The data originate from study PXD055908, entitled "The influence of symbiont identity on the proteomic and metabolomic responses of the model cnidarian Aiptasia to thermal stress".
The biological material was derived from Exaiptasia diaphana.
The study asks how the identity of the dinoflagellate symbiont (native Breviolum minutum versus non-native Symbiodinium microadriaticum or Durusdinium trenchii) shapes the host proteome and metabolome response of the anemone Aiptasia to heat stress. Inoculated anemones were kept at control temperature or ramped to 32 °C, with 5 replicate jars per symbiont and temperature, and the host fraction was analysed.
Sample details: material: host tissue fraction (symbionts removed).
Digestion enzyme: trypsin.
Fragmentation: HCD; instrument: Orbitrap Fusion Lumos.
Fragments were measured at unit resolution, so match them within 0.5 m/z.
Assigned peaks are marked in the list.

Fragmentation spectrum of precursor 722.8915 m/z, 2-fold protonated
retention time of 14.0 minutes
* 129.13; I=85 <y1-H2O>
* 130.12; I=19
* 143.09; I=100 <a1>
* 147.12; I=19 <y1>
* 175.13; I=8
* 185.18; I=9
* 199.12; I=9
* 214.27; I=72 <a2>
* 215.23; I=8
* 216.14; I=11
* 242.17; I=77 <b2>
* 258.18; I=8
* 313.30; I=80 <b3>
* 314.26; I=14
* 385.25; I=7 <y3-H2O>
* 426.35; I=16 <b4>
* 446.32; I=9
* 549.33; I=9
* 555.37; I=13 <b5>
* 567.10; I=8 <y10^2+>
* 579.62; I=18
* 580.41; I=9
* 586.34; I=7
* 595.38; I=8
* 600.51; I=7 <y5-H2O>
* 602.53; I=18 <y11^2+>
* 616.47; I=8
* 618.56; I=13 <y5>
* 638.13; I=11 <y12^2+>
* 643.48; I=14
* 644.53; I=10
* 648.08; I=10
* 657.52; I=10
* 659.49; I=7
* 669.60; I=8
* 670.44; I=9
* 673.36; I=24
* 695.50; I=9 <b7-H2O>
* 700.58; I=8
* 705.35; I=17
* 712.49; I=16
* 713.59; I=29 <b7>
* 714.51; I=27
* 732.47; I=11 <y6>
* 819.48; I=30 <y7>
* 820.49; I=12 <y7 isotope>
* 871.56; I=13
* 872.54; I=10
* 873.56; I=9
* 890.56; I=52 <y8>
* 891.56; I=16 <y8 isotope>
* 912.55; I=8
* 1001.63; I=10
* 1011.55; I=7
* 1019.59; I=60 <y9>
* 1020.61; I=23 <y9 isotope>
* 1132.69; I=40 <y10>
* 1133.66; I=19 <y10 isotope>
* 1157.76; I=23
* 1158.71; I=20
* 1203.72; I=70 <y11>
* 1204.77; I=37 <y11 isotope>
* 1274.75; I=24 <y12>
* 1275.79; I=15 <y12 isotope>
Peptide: (cam)-IAALEASNSQQKK
Assignment confidence: 0.85
Next best: anything else 0.15
Modifications: carbamidomethylation on the N-terminus
Formula: C60H105N19O22
Monoisotopic mass: 1443.7682 Da
Precursor mass error: +0.2 ppm
Bond coverage: 9 of 12
Source protein: Uncharacterized protein (A0A913WWE5)
Residues: 982-994
Organism: Exaiptasia diaphana
Order not fixed by the main ion series: S9-K12